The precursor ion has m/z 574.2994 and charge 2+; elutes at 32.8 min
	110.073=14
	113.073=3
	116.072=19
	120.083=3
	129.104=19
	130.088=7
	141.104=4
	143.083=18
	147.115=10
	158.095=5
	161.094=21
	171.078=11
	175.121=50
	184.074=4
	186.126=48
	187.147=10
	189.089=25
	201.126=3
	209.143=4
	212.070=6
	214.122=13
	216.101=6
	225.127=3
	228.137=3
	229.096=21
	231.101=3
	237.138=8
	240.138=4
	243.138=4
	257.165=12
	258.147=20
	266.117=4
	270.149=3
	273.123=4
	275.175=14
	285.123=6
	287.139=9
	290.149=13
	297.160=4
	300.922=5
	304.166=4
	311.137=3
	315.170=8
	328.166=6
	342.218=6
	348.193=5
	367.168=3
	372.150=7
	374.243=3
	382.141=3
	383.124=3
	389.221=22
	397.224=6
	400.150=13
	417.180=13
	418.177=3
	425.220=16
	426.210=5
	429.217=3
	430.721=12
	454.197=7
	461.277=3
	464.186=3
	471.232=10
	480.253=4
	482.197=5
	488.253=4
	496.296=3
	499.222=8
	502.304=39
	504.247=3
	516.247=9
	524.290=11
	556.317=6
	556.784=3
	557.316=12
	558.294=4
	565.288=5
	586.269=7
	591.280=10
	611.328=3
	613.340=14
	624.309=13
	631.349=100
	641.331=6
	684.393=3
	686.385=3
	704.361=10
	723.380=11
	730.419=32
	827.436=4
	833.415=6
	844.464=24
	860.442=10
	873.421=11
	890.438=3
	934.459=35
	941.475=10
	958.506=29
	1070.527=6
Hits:
  STVHVSFDQK [0.95]
Modifications: none
Share of listed intensity explained: 25%
Cleavages seen: 7 of 9
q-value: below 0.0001
Annotated peaks:
147.115,y1
275.175,y2
624.309,y5
723.380,y6
860.442,y7
430.721,y7^2
480.253,y8^2
189.089,b2
425.220,b4
524.290,b5
611.328,b6
873.421,b8
129.104,y1-H2O
130.088,y1-NH3
257.165,y2-H2O
258.147,y2-NH3
171.078,b2-H2O
270.149,b3-H2O
297.160,b6-H2O^2
161.094,a2
397.224,a4
496.296,a5
565.288,parent-H2O^2
110.073,H immonium
120.083,F immonium
Likely interfering peptide: STNNVEIVDR/2 at m/z 573.79, with y1 175.121, y2 290.149, y3 389.221, b4 417.180, y4 502.304, b5 516.247, y5 631.349, y6 730.419, y7 844.464, y8 958.506

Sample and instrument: Sample details: material: bacterial cells; medium: meat simulation medium; time: exponential growth phase. Proteins were cut into peptides with trypsin. Instrument: Q Exactive HF-X (fragmentation by HCD).